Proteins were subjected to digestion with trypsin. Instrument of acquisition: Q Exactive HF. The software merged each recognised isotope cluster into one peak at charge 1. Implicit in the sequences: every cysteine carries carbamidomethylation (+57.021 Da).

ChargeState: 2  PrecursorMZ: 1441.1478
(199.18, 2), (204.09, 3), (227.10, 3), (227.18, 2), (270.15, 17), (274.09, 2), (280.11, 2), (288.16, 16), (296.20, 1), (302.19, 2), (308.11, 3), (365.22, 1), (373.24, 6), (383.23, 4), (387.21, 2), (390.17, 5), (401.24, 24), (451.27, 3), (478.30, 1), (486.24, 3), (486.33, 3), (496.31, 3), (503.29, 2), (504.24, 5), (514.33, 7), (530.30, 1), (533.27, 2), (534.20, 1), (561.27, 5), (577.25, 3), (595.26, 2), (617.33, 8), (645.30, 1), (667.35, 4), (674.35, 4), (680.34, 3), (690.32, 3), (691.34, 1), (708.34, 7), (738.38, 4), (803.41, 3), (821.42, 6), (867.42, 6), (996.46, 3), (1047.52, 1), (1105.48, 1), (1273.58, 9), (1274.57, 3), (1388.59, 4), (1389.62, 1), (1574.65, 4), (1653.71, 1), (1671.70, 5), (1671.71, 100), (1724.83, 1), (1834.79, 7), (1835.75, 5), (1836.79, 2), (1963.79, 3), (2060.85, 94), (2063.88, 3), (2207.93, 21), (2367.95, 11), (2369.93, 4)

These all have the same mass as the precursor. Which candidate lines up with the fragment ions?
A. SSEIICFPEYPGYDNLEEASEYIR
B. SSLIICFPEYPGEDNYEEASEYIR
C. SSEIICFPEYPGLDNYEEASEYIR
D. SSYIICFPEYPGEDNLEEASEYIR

Answer: B

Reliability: 99%
Fragment ions:
m/z 199.18: int. LI-CO
m/z 227.10: int. PE
m/z 227.18: int. LI
m/z 270.15: b3-H2O
m/z 280.11: int. CF-CO
m/z 288.16: b3
m/z 308.11: int. CF
m/z 373.24: a4
m/z 383.23: b4-H2O
m/z 387.21: int. IIC
m/z 390.17: int. PEY
m/z 401.24: b4
m/z 451.27: y3
m/z 486.33: a5
m/z 496.31: b5-H2O
m/z 514.33: b5
m/z 534.20: int. CFPE
m/z 667.35: y5
m/z 674.35: b6
m/z 738.38: y6
m/z 803.41: b7-H2O
m/z 821.42: b7
m/z 867.42: y7
m/z 996.46: y8
m/z 1047.52: b9
m/z 1273.58: y10
m/z 1388.59: y11
m/z 1574.65: y13
m/z 1653.71: y14-H2O
m/z 1671.71: y14
m/z 1834.79: y15
m/z 1963.79: y16
m/z 2060.85: y17
m/z 2207.93: y18
m/z 2367.95: y19